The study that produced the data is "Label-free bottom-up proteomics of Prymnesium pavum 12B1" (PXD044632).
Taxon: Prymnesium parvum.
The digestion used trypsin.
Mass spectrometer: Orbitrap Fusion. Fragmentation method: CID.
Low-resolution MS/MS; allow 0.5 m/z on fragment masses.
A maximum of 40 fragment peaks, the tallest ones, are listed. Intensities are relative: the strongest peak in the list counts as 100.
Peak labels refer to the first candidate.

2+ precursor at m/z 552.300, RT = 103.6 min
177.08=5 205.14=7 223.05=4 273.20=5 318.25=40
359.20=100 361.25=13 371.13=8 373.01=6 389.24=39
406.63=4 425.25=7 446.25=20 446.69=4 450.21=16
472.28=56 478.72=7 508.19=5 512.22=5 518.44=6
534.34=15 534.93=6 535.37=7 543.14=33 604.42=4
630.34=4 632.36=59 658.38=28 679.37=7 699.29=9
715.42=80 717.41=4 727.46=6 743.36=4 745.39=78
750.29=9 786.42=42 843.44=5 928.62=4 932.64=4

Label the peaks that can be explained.
359.20,y3 +PSR
472.28,y4 +L
658.38,y5 +W
715.42,y6 +G
786.42,y7 +A
450.21,y8^2+ +L
205.14,b2 +GF
318.25,b3 +L
389.24,b4 +A
446.25,b5 +G
632.36,b6 +W
745.39,b7 +L
371.13,b4-H2O
727.46,b7-H2O
177.08,a2
361.25,a4
604.42,a6
717.41,a7
543.14,p-H2O^2+

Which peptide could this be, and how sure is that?
GFLAGWLPSR
Probability correct: 0.99

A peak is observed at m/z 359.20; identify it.
The m/z 359.20 peak is y3, meaning the last 3 residues (PSR), charge 1+.

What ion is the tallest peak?
The ion observed at m/z 359.20 is y3. It represents the last 3 residues (PSR), charge 1+.